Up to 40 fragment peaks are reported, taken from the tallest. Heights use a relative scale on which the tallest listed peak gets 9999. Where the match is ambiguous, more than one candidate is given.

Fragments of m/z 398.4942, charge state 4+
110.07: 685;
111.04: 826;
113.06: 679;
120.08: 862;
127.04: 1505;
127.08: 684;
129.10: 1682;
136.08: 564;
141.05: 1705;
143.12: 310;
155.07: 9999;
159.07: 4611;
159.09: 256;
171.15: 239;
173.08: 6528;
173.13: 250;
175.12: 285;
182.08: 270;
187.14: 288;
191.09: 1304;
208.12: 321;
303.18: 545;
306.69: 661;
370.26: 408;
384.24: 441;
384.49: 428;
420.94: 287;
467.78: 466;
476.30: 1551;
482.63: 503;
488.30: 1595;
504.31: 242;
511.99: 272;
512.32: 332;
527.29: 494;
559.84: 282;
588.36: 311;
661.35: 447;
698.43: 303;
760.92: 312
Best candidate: GALRELPRPKGLQR (0.90)
Modified residues: none; Chemical formula: C69H123N25O18; Monoisotopic mass: 1589.9478 Da; Mass error: -0.1 ppm; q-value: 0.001
Fragment annotation: 488.30 y12+++ | 476.30 y8++ | 303.18 y2+ | 527.29 b5+ | 512.32 y13+++ iso1 | 588.36 b11++ | 698.43 y6+ | 175.12 y1+ | 559.84 b10++ | 511.99 y13+++

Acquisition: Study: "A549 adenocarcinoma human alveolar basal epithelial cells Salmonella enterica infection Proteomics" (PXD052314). Species listed for the study: Escherichia coli and Homo sapiens. Recorded for this sample: strain: A549; material: cells. Data were acquired on peptides that had not been treated with a protease. Peptides were fragmented with HCD and the spectra were recorded on Orbitrap Exploris 480.